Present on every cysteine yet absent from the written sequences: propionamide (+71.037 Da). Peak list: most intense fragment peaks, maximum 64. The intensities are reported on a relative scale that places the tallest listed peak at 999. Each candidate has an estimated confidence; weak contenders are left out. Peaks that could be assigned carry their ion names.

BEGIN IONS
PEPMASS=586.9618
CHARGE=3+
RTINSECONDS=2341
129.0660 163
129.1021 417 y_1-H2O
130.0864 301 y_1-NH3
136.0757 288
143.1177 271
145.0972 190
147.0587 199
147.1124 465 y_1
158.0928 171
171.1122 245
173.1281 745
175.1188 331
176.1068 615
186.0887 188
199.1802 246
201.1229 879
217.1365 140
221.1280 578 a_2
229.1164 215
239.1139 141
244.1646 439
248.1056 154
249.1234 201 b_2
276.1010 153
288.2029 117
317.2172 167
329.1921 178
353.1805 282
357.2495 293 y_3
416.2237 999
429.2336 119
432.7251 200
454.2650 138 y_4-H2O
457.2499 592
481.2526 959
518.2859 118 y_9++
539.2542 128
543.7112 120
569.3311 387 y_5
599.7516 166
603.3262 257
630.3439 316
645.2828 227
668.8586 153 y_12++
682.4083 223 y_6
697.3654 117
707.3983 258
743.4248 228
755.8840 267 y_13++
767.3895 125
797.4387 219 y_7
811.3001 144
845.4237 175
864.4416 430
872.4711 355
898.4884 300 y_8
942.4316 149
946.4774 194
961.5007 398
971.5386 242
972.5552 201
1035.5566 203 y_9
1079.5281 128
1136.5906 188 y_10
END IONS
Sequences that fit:
  FTCTVTHTDLPS(+27.99)PLK, strong, 90%
Elemental formula: C78H123N19O25S; Precursor mass error: -1.3 ppm; Explained intensity: 24%; Cleavages seen: 10 of 14; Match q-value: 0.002; Observed mass: 1757.864 Da; Residues whose order the peaks leave open: F1-T2, T4-V5, P11-S12, P13-L14

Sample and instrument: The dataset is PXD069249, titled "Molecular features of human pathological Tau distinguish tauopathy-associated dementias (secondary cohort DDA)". Organism(s): Homo sapiens. Brain homogenised, sarkosyl-insoluble fraction isolated, FASP digestion with trypsin, C18 desalting; nanoLC (120 min gradient, C18) on Q Exactive, label-free DDA with HCD. Conditions of this sample: material: brain tissue, Brodmann area 39; extract: sarkosyl-insoluble fraction; clinical group: progressive supranuclear palsy. Proteolytic enzyme: trypsin. The instrument was Q Exactive HF, and the fragmentation method was HCD.